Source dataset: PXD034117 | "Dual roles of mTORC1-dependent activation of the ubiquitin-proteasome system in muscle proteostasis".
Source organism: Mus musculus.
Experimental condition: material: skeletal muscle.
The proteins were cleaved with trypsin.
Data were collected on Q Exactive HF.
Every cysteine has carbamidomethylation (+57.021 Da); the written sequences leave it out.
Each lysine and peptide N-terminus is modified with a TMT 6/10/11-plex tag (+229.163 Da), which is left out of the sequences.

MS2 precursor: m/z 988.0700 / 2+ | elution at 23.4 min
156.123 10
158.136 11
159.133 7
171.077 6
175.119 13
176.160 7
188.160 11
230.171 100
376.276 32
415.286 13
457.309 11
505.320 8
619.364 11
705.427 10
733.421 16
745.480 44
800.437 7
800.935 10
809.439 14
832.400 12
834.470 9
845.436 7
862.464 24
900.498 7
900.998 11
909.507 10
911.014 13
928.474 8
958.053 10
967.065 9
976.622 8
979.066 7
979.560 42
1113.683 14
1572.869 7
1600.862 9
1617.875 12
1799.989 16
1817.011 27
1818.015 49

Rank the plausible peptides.
ARFEEHKNEK (prob. 99%)

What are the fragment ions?
y1 376.276, y2 505.320, y3 619.364, y4 976.622, y5 1113.683, b2 457.309, b4 733.421, b5 862.464, b9^2+ 800.437, b5-17 845.436, a4 705.427, a5 834.470, parent-18^2+ 979.066, parent-17^2+ 979.560, cleaved tag 230.171, b9^2+ isotope 800.935

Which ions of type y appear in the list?
y1, y2, y3, y4 and y5.